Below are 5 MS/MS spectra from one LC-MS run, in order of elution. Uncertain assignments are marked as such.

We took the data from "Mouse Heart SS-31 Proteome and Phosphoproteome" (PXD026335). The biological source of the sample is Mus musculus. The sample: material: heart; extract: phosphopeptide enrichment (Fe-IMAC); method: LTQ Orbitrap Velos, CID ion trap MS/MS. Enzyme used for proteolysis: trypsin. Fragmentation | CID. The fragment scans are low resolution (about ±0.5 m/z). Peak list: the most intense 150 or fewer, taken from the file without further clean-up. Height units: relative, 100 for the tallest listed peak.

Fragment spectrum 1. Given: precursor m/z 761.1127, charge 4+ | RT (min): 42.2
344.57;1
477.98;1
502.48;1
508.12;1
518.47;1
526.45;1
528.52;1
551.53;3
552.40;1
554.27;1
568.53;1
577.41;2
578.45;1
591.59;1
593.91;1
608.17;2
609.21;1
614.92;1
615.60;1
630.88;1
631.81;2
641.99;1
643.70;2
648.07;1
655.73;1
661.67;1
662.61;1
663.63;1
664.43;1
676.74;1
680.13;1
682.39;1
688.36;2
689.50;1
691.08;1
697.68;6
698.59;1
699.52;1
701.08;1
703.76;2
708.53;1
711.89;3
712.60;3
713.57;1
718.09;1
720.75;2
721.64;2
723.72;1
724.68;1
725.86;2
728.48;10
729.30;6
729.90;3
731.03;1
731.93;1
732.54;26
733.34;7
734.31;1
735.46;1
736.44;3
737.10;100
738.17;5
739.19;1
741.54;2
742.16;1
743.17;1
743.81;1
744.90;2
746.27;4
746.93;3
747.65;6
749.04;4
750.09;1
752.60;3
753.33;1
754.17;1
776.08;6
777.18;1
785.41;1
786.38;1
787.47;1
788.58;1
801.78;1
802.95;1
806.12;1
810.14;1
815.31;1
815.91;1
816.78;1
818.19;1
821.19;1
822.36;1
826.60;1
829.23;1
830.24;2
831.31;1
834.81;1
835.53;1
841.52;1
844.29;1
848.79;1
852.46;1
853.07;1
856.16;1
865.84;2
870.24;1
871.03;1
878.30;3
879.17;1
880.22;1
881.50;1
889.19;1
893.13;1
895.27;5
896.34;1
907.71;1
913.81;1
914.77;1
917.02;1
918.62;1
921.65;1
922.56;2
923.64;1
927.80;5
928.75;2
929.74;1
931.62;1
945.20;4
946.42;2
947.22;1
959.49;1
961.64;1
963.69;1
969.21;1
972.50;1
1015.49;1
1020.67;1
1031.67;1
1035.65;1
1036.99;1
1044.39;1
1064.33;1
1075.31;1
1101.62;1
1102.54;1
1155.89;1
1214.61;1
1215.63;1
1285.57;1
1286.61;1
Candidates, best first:
  (pyro)-QGHREPVQGEIAHQPLQPTGPSS(ph)RESR (0.30)
  (pyro)-QGHREPVQGEIAHQPLQPTGPSSRES(ph)R (0.25)
  (pyro)-QGHREPVQGEIAHQPLQPTGPS(ph)SRESR (0.25)
  (pyro)-QGHREPVQGEIAHQPLQPT(ph)GPSSRESR (0.10)
The site of the modification is ambiguous.
Peak labels (first sequence):
746.27: y13^2
688.36: b6
551.53: b10^2
711.89: b13^2
776.08: b14^2
737.10: p-98^4
689.50: b6+i

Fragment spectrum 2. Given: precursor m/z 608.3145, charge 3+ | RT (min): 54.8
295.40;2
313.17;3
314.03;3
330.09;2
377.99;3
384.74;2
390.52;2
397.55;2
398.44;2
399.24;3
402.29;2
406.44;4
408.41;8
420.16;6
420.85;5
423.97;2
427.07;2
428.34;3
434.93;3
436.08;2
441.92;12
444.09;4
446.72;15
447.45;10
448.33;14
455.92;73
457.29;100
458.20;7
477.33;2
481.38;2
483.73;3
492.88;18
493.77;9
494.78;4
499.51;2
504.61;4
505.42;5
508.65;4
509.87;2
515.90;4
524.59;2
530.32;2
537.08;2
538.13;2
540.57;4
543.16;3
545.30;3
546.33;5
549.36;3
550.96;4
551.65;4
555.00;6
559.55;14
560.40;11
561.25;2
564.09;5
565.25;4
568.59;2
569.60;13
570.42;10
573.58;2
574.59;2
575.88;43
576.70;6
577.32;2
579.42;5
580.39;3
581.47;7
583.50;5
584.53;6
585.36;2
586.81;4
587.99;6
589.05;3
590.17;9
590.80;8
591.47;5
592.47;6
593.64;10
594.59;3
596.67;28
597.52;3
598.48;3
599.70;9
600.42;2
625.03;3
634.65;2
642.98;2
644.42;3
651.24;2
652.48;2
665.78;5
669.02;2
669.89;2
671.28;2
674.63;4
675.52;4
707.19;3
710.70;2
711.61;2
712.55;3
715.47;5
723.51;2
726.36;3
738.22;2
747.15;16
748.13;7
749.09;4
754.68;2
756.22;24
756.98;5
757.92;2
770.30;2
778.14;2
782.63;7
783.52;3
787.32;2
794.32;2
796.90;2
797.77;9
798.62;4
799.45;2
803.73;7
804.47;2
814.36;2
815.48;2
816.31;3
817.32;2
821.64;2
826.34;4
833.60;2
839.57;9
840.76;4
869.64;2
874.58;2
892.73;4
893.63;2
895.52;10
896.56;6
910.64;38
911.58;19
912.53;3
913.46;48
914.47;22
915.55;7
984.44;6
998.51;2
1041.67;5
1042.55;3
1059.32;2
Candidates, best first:
  AKIPGTGTLAPTASVS(ph)GSK (0.40)
  AKIPGTGTLAPTASVSGS(ph)K (0.40)
  AKIPGTGTLAPTAS(ph)VSGSK (0.15)
The site of the modification is ambiguous.
Peak labels (first sequence):
644.42: y6
816.31: y8
913.46: y9
457.29: y9^2
984.44: y10
492.88: y10^2
599.70: y12^2
756.22: y16^2
839.57: b9
910.64: b10
455.92: b10^2
408.41: y9-98^2
448.33: y9-18^2
590.80: b13^2 or y12-18^2
575.88: p-98^3
840.76: b9+i
911.58: b10+i
914.47: y9+i

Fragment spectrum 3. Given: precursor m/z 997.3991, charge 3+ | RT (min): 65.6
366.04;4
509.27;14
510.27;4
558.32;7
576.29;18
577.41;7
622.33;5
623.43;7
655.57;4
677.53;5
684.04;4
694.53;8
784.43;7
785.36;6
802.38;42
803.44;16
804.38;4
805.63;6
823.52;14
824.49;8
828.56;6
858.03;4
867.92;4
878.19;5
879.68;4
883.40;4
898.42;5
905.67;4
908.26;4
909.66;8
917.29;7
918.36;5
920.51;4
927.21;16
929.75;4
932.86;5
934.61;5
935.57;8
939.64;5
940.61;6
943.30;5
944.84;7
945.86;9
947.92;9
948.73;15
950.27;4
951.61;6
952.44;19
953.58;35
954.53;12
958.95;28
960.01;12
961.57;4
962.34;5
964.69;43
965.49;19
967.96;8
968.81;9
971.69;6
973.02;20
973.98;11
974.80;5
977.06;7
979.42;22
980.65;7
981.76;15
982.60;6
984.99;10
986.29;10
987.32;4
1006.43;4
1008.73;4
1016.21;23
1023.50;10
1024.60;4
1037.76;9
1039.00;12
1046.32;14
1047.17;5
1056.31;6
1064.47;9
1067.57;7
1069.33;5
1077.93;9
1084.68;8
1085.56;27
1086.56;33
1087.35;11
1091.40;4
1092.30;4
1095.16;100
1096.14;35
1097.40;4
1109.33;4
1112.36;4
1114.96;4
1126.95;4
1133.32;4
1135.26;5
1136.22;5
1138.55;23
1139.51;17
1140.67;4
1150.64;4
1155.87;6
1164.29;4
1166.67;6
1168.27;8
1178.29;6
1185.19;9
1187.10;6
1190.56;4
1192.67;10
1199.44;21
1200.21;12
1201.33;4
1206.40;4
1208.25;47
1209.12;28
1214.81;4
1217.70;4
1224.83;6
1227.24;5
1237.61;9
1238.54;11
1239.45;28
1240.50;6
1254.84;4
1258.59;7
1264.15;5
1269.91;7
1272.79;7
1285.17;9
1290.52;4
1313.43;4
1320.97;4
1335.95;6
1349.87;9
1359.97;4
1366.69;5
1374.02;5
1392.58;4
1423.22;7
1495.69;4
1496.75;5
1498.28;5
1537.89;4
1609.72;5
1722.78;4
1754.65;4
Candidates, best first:
  TSEEEPEPSVS(ph)ENEEVDAEEANSFQK (0.98)
Mods: phosphorylation on S11; Calculated mass: 2989.1874 Da; Explained intensity: 37%; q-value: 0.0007; Stretches of unproven order: T1-E5, P6-E7, P8-V10, S11-E12, N13-E14, E20-A21, F24-K26
Peak labels:
509.27: y4
623.43: y5
823.52: y7
952.44: y8
1023.50: y9
1138.55: y10
1237.61: y11
1366.69: y12
1609.72: y14
953.58: y16^2
1095.16: y19^2
1208.25: y21^2
576.29: b5
802.38: b7
1085.56: b10
927.21: b16^2
1084.68: b19^2
1285.17: b23^2
1192.67: b22-98^2
935.57: b17-98^2 or y8-17
1046.32: y19-98^2 or y18^2
964.69: p-98^3
510.27: y4+i
577.41: b5+i
803.44: b7+i
824.49: y7+i
1024.60: y9+i
1139.51: y10+i

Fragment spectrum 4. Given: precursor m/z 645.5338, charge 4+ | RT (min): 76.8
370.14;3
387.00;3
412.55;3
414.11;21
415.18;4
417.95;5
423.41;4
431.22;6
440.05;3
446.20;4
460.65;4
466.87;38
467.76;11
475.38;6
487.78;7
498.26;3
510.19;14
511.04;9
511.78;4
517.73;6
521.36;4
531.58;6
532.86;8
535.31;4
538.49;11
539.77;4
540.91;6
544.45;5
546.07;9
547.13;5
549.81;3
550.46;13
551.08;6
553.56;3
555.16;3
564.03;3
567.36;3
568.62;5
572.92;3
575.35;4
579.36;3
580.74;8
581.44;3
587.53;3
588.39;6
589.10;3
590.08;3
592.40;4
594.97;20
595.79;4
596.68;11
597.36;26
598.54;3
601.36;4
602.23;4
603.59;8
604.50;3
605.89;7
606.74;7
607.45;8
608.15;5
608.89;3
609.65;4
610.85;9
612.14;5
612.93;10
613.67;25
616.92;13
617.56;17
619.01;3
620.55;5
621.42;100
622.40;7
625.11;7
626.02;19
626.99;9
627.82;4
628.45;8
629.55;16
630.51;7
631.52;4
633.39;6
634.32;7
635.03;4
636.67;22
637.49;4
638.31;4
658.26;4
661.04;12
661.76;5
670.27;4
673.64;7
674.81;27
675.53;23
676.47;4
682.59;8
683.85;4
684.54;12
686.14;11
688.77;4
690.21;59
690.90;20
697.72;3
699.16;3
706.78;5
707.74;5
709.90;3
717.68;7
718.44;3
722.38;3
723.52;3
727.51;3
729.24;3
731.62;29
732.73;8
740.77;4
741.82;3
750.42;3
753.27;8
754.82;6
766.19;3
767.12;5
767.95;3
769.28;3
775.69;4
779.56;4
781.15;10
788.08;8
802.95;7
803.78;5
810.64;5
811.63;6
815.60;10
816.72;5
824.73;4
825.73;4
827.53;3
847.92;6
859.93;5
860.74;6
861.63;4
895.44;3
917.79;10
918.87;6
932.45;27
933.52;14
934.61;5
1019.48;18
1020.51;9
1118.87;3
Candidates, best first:
  RSTS(ph)PHDVDLC(cam)LVSPC(cam)EFSHR (0.75)
  RS(ph)TSPHDVDLC(cam)LVSPC(cam)EFSHR (0.15)
  RST(ph)SPHDVDLC(cam)LVSPC(cam)EFSHR (0.10)
The site of the modification is ambiguous.
Peak labels (first sequence):
932.45: y7
466.87: y7^2
1019.48: y8
917.79: y15^2
690.21: y17^3
538.49: b9^2
594.97: b10^2
674.81: b11^2
731.62: b12^2
781.15: b13^2
414.11: b4-98
626.02: b11-98^2
815.60: b14-18^2
546.07: b10-98^2 or y4
621.42: p-98^4
415.18: b4-98+i
933.52: y7+i
1020.51: y8+i

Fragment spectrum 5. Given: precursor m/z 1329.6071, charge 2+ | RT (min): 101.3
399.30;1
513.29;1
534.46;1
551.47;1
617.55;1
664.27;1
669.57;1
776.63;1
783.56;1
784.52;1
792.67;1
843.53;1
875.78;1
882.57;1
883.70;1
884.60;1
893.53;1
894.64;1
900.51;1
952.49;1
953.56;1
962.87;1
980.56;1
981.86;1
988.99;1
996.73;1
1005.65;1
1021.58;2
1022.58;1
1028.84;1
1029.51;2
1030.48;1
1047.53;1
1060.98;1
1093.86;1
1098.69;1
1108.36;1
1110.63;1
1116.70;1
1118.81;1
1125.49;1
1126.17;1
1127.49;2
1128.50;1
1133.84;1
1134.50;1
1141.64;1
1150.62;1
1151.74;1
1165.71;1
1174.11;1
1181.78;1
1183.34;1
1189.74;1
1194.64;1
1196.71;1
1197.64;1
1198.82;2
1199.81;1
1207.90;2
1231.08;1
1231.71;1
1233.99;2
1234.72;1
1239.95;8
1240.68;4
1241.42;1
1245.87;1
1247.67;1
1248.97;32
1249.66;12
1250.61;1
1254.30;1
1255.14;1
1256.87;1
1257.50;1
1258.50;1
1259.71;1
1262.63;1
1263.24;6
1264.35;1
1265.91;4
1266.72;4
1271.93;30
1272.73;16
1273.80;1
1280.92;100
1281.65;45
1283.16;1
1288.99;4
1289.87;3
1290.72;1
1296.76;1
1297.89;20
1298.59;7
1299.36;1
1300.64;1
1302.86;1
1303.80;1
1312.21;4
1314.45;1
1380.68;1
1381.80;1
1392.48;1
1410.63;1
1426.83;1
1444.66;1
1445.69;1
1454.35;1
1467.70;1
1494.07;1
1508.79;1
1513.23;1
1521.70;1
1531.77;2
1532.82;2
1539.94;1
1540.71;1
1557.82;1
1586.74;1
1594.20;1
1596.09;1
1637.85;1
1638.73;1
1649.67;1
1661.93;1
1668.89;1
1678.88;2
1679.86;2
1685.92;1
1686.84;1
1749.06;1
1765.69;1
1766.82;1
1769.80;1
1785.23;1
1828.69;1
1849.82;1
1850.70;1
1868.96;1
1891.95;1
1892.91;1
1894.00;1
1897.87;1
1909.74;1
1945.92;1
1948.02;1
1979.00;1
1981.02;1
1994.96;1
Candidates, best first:
  RIEGGS(ph)SNVFSM(ox)FEQTQIQEFK (0.75)
  RIEGGSS(ph)NVFSM(ox)FEQTQIQEFK (0.15)
The site of the modification is ambiguous.
Peak labels (first sequence):
1021.58: y8
1297.89: y10
1531.77: y12
1127.49: b10
1280.92: p-98^2
1022.58: y8+i
1128.50: b10+i
1532.82: y12+i